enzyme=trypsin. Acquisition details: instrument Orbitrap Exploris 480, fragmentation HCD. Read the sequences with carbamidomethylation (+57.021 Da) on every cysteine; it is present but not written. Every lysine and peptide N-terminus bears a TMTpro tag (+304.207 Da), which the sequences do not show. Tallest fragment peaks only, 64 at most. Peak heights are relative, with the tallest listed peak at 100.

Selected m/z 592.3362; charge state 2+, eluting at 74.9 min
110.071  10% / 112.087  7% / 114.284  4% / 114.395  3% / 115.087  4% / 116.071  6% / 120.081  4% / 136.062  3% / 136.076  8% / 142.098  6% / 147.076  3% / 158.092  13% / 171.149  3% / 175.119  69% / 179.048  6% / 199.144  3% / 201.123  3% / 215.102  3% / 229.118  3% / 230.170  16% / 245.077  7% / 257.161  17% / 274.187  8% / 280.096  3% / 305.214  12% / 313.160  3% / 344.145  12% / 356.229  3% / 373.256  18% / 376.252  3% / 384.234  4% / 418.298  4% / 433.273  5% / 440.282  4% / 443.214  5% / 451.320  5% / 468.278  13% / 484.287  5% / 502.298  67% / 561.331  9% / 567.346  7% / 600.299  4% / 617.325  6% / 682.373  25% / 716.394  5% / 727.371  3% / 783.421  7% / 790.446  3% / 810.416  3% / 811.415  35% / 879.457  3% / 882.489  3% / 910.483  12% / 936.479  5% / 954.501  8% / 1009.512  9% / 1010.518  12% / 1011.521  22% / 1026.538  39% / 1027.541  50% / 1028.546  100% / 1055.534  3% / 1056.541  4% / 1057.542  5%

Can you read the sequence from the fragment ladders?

For precursor m/z 592.3362 and charge 2+: neutral mass 1182.658 Da.

y ions, from the C-terminus, starting at water plus a proton (19.018):
y1 175.119: +156.101 = R
y2 274.187: +99.068 = V
y3 373.256: +99.069 = V
y4 502.298: +129.042 = E
y5 617.325: +115.027 = D
y6 716.394: +99.069 = V
Last y ion to MH+: 467.27 = Y with the terminal +304.21

b-ion ladder, read starting at the N-terminus, from a single proton (1.007):
b1 468.278: +467.271 = Y with the terminal +304.21
b2 567.346: +99.068 = V
b3 682.373: +115.027 = D
b4 811.415: +129.042 = E
b5 910.483: +99.068 = V
MH+ less water exceeds the last b ion by 255.17, corresponding to a gap, perhaps R + V

It matches YVDEVVR, which is 1182.657 Da by calculation.

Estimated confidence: 99%
Labelled peaks: 175.119 = y1+ | 502.298 = y4+ | 811.415 = b4+ | 682.373 = b3+ | 373.256 = y3+ | 257.161 = y2-NH3+ | 468.278 = b1+ | 158.092 = y1-NH3+ | 344.145 = VDE internal | 910.483 = b5+ | 305.214 = cleaved tag | 136.076 = Imm-Y | 274.187 = y2+ | 567.346 = b2+ | 245.077 = DE internal | 112.087 = Imm-R-NH3 | 783.421 = a4+ | 617.325 = y5+ | 443.214 = VDEV internal | 716.394 = y6+ | 484.287 = y4-H2O+ | 440.282 = a1+ | 600.299 = y5-NH3+ | 229.118 = EV internal | 882.489 = a5+ | 215.102 = VD internal | 356.229 = y3-NH3+ | 201.123 = EV-CO internal | 199.144 = VV internal | 171.149 = VV-CO internal